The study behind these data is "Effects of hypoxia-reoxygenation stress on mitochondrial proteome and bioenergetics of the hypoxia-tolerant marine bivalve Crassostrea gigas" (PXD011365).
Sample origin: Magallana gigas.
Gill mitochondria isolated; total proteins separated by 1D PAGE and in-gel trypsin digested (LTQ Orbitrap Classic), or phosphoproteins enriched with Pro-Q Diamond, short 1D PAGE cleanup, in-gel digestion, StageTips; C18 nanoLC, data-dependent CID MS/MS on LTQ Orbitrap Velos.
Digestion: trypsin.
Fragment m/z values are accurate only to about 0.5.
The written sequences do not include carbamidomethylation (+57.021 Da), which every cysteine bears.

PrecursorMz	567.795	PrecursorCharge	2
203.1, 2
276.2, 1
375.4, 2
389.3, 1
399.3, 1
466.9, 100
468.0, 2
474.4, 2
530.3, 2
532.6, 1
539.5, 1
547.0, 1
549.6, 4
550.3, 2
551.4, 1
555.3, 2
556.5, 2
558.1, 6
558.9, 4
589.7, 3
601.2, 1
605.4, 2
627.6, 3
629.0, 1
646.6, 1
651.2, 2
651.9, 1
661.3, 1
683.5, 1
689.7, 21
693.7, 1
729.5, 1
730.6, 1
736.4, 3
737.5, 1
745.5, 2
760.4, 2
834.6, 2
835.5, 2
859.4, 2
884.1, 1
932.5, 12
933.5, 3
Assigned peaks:
466.9 → y8^2+
530.3 → b5
605.4 → y5
736.4 → y6
737.5 → y6 M+1
932.5 → y8
933.5 → y8 M+1
Proposed sequence: AMPVMMVVTR (confidence 99%)
Calculated monoisotopic mass: 1133.5759 Da
Matched intensity: 59%